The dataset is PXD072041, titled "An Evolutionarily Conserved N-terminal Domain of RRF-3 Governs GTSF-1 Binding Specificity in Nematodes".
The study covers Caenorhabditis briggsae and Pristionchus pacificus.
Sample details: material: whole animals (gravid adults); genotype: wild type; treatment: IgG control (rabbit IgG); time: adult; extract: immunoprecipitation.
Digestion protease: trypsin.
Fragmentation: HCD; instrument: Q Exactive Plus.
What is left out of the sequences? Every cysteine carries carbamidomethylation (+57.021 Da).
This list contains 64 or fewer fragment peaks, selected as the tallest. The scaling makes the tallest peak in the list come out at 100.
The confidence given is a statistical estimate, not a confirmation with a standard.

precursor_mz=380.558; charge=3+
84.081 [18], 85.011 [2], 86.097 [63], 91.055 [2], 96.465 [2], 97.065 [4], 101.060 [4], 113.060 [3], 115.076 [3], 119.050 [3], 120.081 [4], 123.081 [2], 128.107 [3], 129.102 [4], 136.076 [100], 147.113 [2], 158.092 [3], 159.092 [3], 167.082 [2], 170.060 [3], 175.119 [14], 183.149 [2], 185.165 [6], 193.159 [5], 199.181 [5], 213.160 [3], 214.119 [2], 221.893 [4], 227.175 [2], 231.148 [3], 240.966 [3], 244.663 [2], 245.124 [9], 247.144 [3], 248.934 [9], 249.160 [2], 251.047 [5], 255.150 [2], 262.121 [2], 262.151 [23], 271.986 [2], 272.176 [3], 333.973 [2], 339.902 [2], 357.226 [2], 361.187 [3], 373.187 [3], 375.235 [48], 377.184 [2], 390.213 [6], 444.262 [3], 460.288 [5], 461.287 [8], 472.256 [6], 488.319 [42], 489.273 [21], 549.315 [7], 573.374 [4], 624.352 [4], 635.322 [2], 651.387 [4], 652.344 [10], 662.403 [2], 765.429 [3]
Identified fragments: y1 = 175.119 | y2 = 262.151 | y3 = 375.235 | y4 = 488.319 | y4++ = 244.663 | y5 = 651.387 | b3 = 390.213 | b5 = 652.344 | b6 = 765.429 | y1-NH3 = 158.092 | y2-NH3 = 245.124 | y3-H2O = 357.226 | b3-NH3 = 373.187 | b4-NH3 = 472.256 | b5-NH3 = 635.322 | a5 = 624.352 | LI-CO internal = 199.181 | NV internal = 214.119 | LI internal = 227.175 | FNV internal = 361.187 | NVY internal = 377.184 | imm. K-NH3 = 84.081 | imm. L/I = 86.097 | imm. F = 120.081 | imm. Y = 136.076
Hits:
#1 KFNVYLISR (almost certain, 99%)
Calculated monoisotopic mass: 1138.6499 Da; Explained intensity: 72%; Bonds covered: 6 of 8; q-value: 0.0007; From protein: Let-767 protein (WBGene00275219, A0A2A6BPF0); Residues: 71-79; Protein's organism: Pristionchus pacificus